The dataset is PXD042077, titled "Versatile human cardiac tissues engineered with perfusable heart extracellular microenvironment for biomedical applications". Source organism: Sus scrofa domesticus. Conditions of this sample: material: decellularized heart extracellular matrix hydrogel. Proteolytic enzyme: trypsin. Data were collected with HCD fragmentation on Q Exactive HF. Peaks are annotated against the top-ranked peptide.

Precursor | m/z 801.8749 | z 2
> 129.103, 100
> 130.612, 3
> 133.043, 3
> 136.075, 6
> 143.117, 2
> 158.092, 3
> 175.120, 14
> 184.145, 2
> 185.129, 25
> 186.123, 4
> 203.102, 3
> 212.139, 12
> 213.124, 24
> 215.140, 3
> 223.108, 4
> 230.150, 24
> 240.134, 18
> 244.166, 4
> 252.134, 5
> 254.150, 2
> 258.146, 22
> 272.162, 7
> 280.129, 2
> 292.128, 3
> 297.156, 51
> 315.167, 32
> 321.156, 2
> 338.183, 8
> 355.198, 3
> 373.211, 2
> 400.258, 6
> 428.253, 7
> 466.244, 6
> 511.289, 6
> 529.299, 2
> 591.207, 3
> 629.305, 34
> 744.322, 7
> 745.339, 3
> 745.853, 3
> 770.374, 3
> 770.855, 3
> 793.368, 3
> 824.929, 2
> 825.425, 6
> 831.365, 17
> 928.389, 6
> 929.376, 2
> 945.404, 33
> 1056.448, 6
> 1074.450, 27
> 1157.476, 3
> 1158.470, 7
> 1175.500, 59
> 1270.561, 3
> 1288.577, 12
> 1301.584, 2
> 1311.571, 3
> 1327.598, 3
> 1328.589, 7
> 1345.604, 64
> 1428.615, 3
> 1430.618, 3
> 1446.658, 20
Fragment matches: 175.120 (y1 +R), 338.183 (y2 +Y), 466.244 (y3 +Q), 629.305 (y4 +Y), 831.365 (y6 +SD), 945.404 (y7 +N), 1074.450 (y8 +E), 1175.500 (y9 +T), 1288.577 (y10 +L), 1345.604 (y11 +G), 1446.658 (y12 +T), 258.146 (b2 +[Carbamidomethyl]-VT), 315.167 (b3 +G), 428.253 (b4 +L), 529.299 (b5 +T), 158.092 (y1-NH3), 321.156 (y2-NH3), 928.389 (y7-NH3), 1056.448 (y8-H2O), 1158.470 (y9-NH3), 1270.561 (y10-H2O), 1327.598 (y11-H2O), 1328.589 (y11-NH3), 240.134 (b2-H2O), 297.156 (b3-H2O), 511.289 (b5-H2O), 129.103 (a1), 230.150 (a2), 400.258 (a4), 793.368 (precursor-NH3++), 215.140 (int(LT)), 254.150 (int(TGL-H2O)), 272.162 (int(TGL)), 292.128 (int(YQ)), 373.211 (int(TGLT)), 136.075 (Imm-Y)
Peptide: [Carbamidomethyl]-VTGLTENSDYQYR (fair, 75%); else another sequence or form (speculative, 25%)